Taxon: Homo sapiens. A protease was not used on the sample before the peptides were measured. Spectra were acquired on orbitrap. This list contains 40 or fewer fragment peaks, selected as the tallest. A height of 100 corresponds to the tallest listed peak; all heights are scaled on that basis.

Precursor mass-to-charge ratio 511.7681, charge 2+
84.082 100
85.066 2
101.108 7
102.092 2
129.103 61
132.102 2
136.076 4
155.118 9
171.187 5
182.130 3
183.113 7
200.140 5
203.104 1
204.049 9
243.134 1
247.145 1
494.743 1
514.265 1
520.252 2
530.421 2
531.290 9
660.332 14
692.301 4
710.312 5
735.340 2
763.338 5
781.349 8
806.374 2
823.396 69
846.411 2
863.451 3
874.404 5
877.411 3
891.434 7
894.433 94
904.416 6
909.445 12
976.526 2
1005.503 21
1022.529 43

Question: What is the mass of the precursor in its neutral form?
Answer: Using (m/z − 1.00728) × 2, the mass is 1021.522 Da.

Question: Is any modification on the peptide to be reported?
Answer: No modifications to list.

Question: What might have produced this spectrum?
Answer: KAYERNEL (99%)

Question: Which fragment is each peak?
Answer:
132.102  y1
531.290  y4
660.332  y5
823.396  y6
894.433  y7
200.140  b2
891.434  b7
243.134  y2-18
514.265  y4-17
806.374  y6-17
877.411  y7-17
182.130  b2-18
183.113  b2-17
874.404  b7-17
101.108  a1
1022.529  p
520.252  int AYER
84.082  immonium K-17
136.076  immonium Y

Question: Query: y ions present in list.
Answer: y1, y4, y5, y6 and y7.

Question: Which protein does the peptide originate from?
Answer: Protein Red (IK, Q13123), residues 224 to 231.

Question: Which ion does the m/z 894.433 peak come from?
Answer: It is y7 at m/z 894.433: the last 7 residues (AYERNEL), charge 1+.

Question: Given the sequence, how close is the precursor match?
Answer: The error is +2.3 ppm, given a calculated m/z of 511.7669.